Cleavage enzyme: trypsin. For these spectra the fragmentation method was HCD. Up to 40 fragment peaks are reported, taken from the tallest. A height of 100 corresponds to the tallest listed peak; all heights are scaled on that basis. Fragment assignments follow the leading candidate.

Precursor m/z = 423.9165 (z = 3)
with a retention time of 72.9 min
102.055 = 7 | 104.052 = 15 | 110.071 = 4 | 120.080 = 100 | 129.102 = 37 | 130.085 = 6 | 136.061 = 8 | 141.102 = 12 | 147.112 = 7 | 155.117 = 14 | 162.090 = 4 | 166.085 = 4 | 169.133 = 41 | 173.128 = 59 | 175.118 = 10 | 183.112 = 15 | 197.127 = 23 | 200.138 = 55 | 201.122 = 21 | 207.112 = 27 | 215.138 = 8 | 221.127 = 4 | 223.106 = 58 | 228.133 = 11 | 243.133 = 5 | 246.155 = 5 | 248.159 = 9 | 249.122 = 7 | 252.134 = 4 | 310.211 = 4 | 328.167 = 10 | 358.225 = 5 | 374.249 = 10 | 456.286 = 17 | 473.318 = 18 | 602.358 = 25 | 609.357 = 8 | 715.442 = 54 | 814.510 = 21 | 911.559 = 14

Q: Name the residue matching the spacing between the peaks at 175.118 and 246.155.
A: The distance between the peaks is 71.037, which fits the residue mass of alanine (A), 71.037.

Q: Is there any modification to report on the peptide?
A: Modifications to report: none.

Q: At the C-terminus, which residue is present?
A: Arginine (R)

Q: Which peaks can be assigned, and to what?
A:
| m/z | ion |
|---|---|
| 175.118 | y1 |
| 246.155 | y2 |
| 374.249 | y3 |
| 473.318 | y4 |
| 602.358 | y5 |
| 715.442 | y6 |
| 358.225 | y6++ |
| 814.510 | y7 |
| 911.559 | y8 |
| 456.286 | y8++ |
| 228.133 | b2 |
| 200.138 | a2 |
| 310.211 | int PVL |
| 328.167 | int MPV |
| 102.055 | Imm-E |
| 104.052 | Imm-M |

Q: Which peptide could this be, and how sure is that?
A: NIMPVLEVKAR, 99%

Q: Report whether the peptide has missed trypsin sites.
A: Missed cleavage count: 1; located after K9.

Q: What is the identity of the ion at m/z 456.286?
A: At m/z 456.286 the ion is y8++, which denotes the last 8 residues (PVLEVKAR), charge 2+.

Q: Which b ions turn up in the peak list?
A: b2.